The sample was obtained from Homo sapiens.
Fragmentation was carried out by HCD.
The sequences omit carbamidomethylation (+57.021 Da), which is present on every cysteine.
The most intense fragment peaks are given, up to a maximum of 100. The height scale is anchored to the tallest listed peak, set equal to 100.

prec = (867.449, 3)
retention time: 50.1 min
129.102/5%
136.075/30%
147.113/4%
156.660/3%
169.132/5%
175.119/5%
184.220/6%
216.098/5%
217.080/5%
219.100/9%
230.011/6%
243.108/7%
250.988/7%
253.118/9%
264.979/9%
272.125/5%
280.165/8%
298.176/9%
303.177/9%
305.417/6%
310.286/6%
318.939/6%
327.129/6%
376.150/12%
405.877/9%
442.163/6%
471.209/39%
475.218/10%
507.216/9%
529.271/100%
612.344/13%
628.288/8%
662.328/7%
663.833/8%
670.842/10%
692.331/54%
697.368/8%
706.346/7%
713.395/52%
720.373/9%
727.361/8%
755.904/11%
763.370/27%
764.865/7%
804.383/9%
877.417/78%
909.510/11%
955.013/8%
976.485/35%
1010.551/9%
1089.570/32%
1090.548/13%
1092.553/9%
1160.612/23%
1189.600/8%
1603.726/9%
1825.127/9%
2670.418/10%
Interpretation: KQNQLTPVTNSEVALVNAYPEQR selected as M+1
Chance of being right: 0.80
Runners-up: KQNQLTPVTN[Deamidated]SEVALVNAYPEQR, probability 0.05
A deamidated peptide is hard to tell from a heavier isotope of the unmodified one.
From protein: Serine-rich single-pass membrane protein 1 (SSMEM1, Q8WWF3)
Location: 105-127
Measured neutral mass: 2599.325 Da (M+1 peak)
Peaks accounted for (best match):
175.119	y1
303.177	y2
529.271	y4
692.331	y5
763.370	y6
877.417	y7
976.485	y8
1089.570	y9
1160.612	y10
612.344	b5
713.395	b6
909.510	b8
1010.551	b9
670.842	b12^2
720.373	b13^2
755.904	b14^2
662.328	b12-NH3^2
216.098	internal TN
217.080	internal SE
243.108	internal QN
280.165	internal TPV-H2O
298.176	internal TPV
628.288	internal PVTNSE
136.075	immonium Y